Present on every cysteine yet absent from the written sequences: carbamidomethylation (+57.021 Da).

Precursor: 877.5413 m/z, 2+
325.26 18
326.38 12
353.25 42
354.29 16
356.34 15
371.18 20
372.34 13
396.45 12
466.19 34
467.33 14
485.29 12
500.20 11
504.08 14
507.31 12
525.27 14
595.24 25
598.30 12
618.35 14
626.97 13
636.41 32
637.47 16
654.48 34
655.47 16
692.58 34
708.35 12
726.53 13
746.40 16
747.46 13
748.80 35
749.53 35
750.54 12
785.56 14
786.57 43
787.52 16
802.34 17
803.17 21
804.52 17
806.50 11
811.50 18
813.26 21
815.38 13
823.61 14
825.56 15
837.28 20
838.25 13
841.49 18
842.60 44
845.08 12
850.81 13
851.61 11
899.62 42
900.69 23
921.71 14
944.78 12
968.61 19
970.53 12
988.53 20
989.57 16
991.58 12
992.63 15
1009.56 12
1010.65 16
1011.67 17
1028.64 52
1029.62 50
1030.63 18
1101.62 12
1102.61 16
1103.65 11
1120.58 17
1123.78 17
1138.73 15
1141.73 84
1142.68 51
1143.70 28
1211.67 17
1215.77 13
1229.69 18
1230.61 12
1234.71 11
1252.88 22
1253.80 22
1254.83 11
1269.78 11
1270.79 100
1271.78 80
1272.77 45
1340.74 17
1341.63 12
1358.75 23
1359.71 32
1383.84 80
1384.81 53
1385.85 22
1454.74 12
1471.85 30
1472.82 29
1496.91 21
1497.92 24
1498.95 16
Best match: EQIIELELK[+4.0251]EEIK[+4.0251]K[+4.0251]
Match confidence: very strong, 99%
PTMs: a SILAC label on K9, a SILAC label on K13 and a SILAC label on K14
Molecular formula: C78H124[2H]12N18O26
Share of listed intensity explained: 52%
Bonds covered: 12 of 13
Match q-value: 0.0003
Protein match: Stalled ribosome sensor GCN1 (GCN1, Q92616)
Location: 803-816
Measured neutral mass: 1753.068 Da
Order not fixed by the main ion series: none
What each peak is: 353.25 is b3-18; 371.18 is b3; 396.45 is y3; 466.19 is b4-18; 525.27 is y4; 595.24 is b5-18; 654.48 is y5; 655.47 is y5 isotope; 692.58 is y11^2+; 708.35 is b6-18; 726.53 is b6; 786.57 is y6; 787.52 is y6 isotope; 813.26 is y13^2+; 899.62 is y7; 900.69 is y7 isotope; 968.61 is b8; 1010.65 is y8-18; 1011.67 is y8-17; 1028.64 is y8; 1123.78 is y9-18; 1141.73 is y9; 1142.68 is y9 isotope; 1211.67 is b10-18; 1229.69 is b10; 1230.61 is b10 isotope; 1270.79 is y10; 1271.78 is y10 isotope; 1340.74 is b11-18; 1341.63 is b11-18 isotope; 1358.75 is b11; 1383.84 is y11; 1384.81 is y11 isotope; 1471.85 is b12; 1472.82 is b12 isotope; 1496.91 is y12; 1497.92 is y12 isotope

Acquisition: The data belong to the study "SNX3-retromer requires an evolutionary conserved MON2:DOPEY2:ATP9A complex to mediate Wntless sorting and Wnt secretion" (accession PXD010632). Organism: Homo sapiens. Proteins were proteolysed with trypsin. Fragmentation by CID; spectra measured on LTQ Orbitrap Velos. Fragment tolerance: 0.5 m/z.